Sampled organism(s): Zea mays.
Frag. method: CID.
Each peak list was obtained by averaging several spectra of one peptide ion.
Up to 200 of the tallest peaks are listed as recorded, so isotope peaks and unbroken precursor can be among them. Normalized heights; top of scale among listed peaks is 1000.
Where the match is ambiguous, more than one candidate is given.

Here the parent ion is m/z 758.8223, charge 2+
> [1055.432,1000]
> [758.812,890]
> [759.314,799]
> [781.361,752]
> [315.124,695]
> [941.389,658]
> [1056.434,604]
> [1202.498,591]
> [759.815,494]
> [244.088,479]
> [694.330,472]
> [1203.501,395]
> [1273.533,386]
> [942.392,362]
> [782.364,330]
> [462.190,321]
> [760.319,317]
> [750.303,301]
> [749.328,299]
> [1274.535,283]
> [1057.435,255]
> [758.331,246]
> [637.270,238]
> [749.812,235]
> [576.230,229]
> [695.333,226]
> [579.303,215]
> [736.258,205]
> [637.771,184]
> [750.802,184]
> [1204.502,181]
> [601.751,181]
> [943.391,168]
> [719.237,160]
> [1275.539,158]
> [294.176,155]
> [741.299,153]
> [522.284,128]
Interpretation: NEAFNC(cam)SN(deam)GDLFK 99%
Molecular formula: C64H93N17O24S
Cleavages seen: 9 of 12
Order taken from the database: N1-E2, D10-L11, F12-K13
Fragment assignments: 244.088: b2, 294.176: y2, 315.124: b3, 462.190: b4, 522.284: y4, 576.230: b5, 579.303: y5, 601.751: y10++, 637.270: y11++, 637.771: y11++ M+1, 694.330: y6, 695.333: y6 M+1, 719.237: b6-NH3, 736.258: b6, 749.812: precursor-H2O++, 750.303: precursor-NH3++, 750.802: precursor-NH3++ M+1, 758.812: precursor++, 759.314: precursor++ M+1, 759.815: precursor++ M+2, 760.319: precursor++ M+3, 781.361: y7, 782.364: y7 M+1, 941.389: y8, 942.392: y8 M+1, 943.391: y8 M+2, 1055.432: y9, 1056.434: y9 M+1, 1057.435: y9 M+2, 1202.498: y10, 1203.501: y10 M+1, 1204.502: y10 M+2, 1273.533: y11, 1274.535: y11 M+1, 1275.539: y11 M+2